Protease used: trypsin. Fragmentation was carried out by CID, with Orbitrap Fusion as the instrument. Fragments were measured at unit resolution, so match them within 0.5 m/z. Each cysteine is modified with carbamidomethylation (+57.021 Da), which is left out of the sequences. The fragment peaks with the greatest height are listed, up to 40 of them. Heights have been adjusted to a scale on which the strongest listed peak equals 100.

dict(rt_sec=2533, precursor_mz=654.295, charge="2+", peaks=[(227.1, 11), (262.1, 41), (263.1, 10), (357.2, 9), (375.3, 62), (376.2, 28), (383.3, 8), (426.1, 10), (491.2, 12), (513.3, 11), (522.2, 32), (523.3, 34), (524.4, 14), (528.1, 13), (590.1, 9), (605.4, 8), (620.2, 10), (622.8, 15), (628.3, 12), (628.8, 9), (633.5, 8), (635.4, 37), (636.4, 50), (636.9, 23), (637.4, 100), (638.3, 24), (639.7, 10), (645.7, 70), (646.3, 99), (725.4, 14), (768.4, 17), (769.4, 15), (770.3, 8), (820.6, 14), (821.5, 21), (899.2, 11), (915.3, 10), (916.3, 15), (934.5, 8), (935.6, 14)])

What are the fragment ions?
y2 +SR at 262.1, y3 +L at 375.3, y4 +M[Oxidation] at 522.2, y5 +L at 635.4, y7 +GQ at 820.6, y8 +N at 934.5, y10++ +DE at 590.1, b2-H2O at 227.1, b5-NH3 at 528.1, b7-H2O at 768.4, b8-H2O at 915.3, b8-NH3 at 916.3, y3-H2O or b3-NH3 at 357.2, p-H2O++ at 645.7

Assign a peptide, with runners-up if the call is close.
* EDENGQLM[Oxidation]LSR (very high, 99%)

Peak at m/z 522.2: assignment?
m/z 522.2, ion y4, the last 4 residues (MLSR), charge 1+.

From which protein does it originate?
S1 motif domain-containing protein (AB1Y20_011574, A0AB34IJT1), residues 161 to 171.

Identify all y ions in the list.
y2, y3, y4, y5, y7, y8 and y10.